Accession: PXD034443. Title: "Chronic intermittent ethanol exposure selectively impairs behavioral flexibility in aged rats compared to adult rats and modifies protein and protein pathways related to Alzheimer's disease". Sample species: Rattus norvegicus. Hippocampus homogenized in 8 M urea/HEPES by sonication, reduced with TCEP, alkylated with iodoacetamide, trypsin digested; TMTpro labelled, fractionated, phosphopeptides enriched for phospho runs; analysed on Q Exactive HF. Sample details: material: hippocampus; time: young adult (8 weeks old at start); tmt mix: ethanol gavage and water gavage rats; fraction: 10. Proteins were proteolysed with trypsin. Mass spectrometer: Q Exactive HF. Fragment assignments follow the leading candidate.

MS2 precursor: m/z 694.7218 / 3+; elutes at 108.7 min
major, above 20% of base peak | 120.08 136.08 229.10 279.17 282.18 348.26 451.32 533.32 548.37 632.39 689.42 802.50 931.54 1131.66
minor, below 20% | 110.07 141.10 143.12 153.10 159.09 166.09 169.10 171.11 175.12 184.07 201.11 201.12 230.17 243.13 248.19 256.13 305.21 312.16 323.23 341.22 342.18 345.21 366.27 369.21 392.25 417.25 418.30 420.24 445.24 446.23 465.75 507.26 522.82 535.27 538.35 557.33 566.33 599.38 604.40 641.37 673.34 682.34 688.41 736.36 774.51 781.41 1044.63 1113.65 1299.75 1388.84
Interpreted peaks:
y1+ 166.09
y2+ 279.17
y4+ 507.26
b1+ 420.24
b2+ 533.32
b3+ 632.39
b4+ 689.42
b5+ 802.50
b6+ 931.54
b7+ 1044.63
b8+ 1131.66
b10+ 1299.75
b8-H2O+ 1113.65
a1+ 392.25
a3+ 604.40
a5+ 774.51
int PA-CO 141.10
int GL-CO 143.12
int PA 169.10
int GL 171.11
int PM-CO 201.11
int LS 201.12
int PM 229.10
int LE 243.13
int SPA 256.13
int PAL 282.18
int PML 342.18
int LSPA 369.21
int PALY 445.24
int PALYPM 673.34
imm F 120.08
imm Y 136.08
tag ion 305.21
Candidates:
- [TMTpro]-DLVGLELSPALYPMLF, 99%
PTMs: a TMTpro tag on the N-terminus | Elemental formula: C93[13C]7H157N17[15N]2O26S | Theoretical neutral mass: 2081.1443 Da | Mass error: -0.4 ppm | Intensity explained: 66% | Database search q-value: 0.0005 | Protein: Neurofibromin (Nf1, P97526) | Protein positions: 921-936 | Taxon: Rattus norvegicus | Observed mass: 2081.144 Da | Specificity: one end was not made by the enzyme | Order not shown by the fragments: P9-A10, L11-Y12, P13-M14